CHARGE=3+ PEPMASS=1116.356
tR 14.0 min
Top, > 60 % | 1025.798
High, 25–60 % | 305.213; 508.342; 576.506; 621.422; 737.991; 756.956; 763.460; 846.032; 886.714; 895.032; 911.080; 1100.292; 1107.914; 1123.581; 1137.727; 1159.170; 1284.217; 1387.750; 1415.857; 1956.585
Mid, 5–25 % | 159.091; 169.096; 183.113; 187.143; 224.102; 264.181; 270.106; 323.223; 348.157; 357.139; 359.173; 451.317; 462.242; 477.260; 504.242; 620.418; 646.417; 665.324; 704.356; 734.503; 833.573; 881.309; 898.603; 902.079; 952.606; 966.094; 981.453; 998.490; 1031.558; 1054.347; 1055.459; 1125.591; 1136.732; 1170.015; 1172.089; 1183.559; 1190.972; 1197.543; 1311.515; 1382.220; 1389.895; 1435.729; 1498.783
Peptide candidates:
1) [+304.2071]-VTLELK[+304.2071]PLSTLQPGVNSGAVILGK[+304.2071] (confidence 90%)
Modified residues: a TMTpro tag on the N-terminus, a TMTpro tag on K6 and a TMTpro tag on K24
Chemical formula: C134[13C]21H267N31[15N]6O42
Intensity explained: 19%
Protein: Tetratricopeptide repeat protein 5 (TTC5, Q8N0Z6)
Organism: Homo sapiens
Precursor neutral mass: 3346.046 Da
Peak labels: {"305.213": "tag ion", "451.317": "y1", "508.342": "y2", "621.422": "y3", "734.503": "y4", "763.460": "y13-H2O^2", "833.573": "y5", "846.032": "b10^2", "1389.895": "b7", "1415.857": "y12"}

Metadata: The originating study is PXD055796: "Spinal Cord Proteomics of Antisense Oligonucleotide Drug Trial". The sample derives from Homo sapiens. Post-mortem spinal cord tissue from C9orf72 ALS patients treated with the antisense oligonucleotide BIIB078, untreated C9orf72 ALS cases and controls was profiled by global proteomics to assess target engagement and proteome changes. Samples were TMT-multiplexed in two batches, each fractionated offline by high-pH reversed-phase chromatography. The sample: run type: fraction series; material: spinal cord tissue; extract: high-pH reversed-phase peptide fraction; fraction: 49. Digestion was done with trypsin. The fragmentation method was HCD, and the measurements were made on Orbitrap Astral.